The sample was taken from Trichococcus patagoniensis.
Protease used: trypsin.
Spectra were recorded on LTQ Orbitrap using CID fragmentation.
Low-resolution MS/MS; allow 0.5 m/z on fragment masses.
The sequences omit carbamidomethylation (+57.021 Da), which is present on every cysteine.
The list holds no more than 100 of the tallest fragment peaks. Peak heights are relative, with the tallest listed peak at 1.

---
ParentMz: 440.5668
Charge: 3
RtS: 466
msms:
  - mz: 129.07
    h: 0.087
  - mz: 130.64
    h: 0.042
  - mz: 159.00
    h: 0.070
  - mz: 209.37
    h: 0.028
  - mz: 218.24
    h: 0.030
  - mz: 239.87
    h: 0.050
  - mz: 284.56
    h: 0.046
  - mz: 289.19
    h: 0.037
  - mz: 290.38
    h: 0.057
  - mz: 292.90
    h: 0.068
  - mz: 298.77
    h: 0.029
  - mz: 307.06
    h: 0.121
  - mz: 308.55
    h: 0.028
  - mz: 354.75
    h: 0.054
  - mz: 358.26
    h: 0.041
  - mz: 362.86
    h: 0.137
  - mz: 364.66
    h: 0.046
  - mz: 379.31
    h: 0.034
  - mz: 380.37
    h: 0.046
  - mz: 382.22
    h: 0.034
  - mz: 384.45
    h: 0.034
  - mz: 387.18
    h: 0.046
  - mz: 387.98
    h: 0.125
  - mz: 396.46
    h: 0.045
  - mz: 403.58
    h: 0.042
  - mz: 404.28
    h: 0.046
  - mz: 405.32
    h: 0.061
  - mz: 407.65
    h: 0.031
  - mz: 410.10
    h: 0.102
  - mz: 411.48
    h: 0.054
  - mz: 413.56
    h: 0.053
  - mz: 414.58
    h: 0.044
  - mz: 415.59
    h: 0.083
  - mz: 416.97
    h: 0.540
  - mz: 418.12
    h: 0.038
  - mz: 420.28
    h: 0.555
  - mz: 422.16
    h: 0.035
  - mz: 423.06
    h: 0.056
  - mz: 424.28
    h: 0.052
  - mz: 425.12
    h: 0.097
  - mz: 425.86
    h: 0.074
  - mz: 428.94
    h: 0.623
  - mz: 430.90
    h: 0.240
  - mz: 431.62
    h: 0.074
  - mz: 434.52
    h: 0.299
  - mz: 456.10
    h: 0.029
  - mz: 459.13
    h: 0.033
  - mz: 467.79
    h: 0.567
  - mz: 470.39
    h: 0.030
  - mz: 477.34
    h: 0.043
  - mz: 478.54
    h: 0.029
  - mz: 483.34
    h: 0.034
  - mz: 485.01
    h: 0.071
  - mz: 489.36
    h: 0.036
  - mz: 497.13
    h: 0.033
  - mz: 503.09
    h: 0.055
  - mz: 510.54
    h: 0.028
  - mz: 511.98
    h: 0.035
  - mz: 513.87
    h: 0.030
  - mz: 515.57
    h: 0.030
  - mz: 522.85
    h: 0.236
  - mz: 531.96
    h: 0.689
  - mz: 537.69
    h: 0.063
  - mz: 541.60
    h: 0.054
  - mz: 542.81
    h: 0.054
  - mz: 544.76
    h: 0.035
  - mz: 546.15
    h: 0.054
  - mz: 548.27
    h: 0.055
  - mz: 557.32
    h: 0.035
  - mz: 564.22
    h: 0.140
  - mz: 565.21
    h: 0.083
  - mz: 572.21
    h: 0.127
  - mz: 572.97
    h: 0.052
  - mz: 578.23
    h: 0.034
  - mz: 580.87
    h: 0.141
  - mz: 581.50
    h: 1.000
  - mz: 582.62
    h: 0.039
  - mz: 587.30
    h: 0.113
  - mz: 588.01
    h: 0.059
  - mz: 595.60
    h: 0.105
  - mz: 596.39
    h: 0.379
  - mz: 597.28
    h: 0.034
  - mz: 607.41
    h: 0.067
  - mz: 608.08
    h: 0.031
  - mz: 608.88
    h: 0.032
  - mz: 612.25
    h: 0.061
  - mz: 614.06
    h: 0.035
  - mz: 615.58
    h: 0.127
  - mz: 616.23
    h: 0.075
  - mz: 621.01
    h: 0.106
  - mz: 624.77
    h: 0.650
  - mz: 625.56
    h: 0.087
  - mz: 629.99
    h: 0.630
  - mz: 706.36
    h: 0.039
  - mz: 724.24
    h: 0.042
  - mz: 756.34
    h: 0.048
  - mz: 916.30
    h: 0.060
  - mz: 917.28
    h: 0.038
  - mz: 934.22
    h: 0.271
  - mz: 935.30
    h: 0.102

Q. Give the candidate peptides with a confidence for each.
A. ASVKPICEKCK
Estimated confidence: 0.99

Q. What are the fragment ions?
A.
- 129.07: y(1)-H2O
- 159.00: b(2)
- 307.06: y(2)
- 362.86: y(5)^2
- 387.98: y(9)^3
- 410.10: y(6)-H2O^2
- 416.97: y(10)^3 or y(3)-H2O
- 467.79: y(7)^2
- 483.34: b(5)
- 522.85: y(8)-H2O^2
- 531.96: y(8)^2
- 564.22: y(4)
- 572.21: y(9)-H2O^2
- 581.50: y(9)^2
- 587.30: b(10)^2
- 596.39: b(6)
- 597.28: b(6) M+1
- 624.77: y(10)^2
- 724.24: y(5)
- 756.34: b(7)
- 934.22: y(7)
- 935.30: y(7) M+1